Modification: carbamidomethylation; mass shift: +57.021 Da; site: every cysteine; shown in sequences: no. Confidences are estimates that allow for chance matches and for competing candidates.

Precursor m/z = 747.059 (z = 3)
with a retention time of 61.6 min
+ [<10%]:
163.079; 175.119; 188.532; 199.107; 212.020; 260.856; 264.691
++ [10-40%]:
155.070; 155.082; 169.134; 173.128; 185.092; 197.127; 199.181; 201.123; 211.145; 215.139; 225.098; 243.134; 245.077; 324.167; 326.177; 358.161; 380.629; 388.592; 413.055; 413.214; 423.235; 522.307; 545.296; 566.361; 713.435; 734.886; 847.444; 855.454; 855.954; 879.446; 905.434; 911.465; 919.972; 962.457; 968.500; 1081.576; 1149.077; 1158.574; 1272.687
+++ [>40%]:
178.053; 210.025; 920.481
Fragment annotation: 326.177 (y3 +HVA), 413.214 (y4 +S), 968.500 (y9), 1081.576 (y10 +I), 545.296 (b5), 905.434 (b8 +SLC), 962.457 (b9 +G), 1158.574 (b11 +PV), 855.454 (b16-H2O++), 324.167 (int. VSH), 358.161 (int. IDE), 423.235 (int. VVSH), 855.954 (b16-H2O++ iso1)
Top hit: KTDTVSLCGPVIDEIVVSHVA (90%)
Mods: only the fixed ones | Chemical formula: C97H163N25O33S | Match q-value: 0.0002 | Neutral mass: 2238.155 Da | Order not shown by the fragments: K1-V5, S6-C8, P10-V11, D13-V17, H19-A21

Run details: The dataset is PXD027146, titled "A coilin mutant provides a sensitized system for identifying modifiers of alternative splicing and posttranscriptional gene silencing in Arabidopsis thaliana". The sample derives from Arabidopsis thaliana. Recorded for this sample: strain: Col-0; material: seedlings; time: 2 weeks old. Proteins were digested with trypsin. Recorded with HCD fragmentation (instrument: Q Exactive).